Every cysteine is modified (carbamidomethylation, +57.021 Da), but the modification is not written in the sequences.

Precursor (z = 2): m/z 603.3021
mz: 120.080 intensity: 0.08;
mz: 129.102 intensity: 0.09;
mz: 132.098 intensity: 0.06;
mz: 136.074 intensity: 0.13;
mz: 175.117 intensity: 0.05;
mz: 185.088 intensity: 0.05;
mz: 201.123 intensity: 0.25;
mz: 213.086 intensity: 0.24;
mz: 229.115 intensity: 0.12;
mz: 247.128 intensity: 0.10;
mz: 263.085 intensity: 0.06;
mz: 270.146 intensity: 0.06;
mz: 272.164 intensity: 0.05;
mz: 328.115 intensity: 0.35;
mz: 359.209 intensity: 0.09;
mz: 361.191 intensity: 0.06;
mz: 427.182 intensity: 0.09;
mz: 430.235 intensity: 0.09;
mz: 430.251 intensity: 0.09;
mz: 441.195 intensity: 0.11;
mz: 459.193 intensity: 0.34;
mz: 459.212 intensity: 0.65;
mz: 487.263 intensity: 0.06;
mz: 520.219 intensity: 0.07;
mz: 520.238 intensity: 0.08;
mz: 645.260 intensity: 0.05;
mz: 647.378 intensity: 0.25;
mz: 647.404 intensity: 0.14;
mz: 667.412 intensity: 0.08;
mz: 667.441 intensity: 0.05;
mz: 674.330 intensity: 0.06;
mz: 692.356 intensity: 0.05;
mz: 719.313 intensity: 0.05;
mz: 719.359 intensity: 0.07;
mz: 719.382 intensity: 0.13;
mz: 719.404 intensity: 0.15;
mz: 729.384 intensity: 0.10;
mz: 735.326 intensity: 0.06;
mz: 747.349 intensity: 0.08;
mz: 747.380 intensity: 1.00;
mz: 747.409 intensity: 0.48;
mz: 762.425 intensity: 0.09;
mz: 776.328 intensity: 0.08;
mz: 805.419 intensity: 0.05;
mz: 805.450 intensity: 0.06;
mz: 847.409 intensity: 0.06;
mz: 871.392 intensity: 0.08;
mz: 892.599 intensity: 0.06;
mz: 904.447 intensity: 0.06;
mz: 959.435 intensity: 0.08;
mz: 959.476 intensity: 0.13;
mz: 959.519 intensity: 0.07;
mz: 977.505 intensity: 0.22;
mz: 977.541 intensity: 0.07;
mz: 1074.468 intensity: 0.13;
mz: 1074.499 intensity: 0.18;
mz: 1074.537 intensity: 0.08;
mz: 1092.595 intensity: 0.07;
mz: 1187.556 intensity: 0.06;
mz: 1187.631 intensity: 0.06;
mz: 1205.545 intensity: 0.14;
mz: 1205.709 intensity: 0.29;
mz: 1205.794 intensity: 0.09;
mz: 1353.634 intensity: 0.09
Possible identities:
1. KVMAGPYPDDL | 0.99
Modifications: none
Chemical formula: C54H84N12O17S
Theoretical neutral mass: 1204.5798 Da
Error: +8.2 ppm
Matched intensity: 37%
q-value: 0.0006
Source protein: EF-hand domain-containing protein (A0A0K0E289)
Protein positions: 141-151
Taxon: Strongyloides stercoralis
Order not shown by the fragments: K1-M3, P6-Y7, P8-D9
Fragment assignments: 136.074 Imm-Y; 229.115 y2-H2O+; 247.128 y2+; 328.115 int(PDD); 359.209 b3+; 430.251 b4+; 441.195 y4-H2O+; 459.212 y4+; 487.263 b5+; 719.313 y6+; 729.384 b7-H2O+; 747.380 b7+; 959.476 b9+; 1074.499 b10+

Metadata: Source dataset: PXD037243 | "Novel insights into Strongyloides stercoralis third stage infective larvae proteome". Species of origin: Strongyloides stercoralis. Conditions of this sample: material: infective third-stage larvae (iL3); time: 3 days agar plate culture; extract: RapiGest SF in TEAB lysate, tryptic digest. The proteins were cleaved with trypsin. The data come from TripleTOF 5600.